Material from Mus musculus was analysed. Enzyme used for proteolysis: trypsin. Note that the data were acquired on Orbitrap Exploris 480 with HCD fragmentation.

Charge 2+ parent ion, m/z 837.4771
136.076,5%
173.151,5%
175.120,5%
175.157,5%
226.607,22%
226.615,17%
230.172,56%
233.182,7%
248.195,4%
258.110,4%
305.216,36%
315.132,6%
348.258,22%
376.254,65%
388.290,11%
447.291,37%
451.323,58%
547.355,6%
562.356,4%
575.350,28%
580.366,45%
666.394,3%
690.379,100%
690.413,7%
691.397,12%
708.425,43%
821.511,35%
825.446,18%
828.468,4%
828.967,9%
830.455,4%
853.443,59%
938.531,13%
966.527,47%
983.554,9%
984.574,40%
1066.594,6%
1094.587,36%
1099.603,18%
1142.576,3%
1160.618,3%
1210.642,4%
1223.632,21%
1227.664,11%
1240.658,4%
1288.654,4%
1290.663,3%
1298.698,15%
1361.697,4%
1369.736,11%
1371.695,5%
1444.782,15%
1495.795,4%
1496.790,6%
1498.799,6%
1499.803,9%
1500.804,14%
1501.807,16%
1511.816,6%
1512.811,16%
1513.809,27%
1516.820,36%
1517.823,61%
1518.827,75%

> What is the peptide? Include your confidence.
{"(tmtpro)-AAQDYLQEK(tmtpro)": "secure, 99%"}

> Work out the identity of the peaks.
451.323 = y1; 580.366 = y2; 708.425 = y3; 821.511 = y4; 984.574 = y5; 1099.603 = y6; 1227.664 = y7; 1298.698 = y8; 376.254 = b1; 447.291 = b2; 575.350 = b3; 690.379 = b4; 853.443 = b5; 966.527 = b6; 1094.587 = b7; 1223.632 = b8; 562.356 = y2-H2O; 690.413 = y3-H2O; 691.397 = y3-NH3; 1210.642 = y7-NH3; 348.258 = a1; 547.355 = a3; 825.446 = a5; 938.531 = a6; 1066.594 = a7; 828.468 = precursor-H2O^2+; 828.967 = precursor-NH3^2+; 258.110 = QE internal; 315.132 = AQD internal; 136.076 = immonium Y; 305.216 = whole tag

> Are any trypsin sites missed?
No.

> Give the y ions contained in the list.
y1, y2, y3, y4, y5, y6, y7 and y8.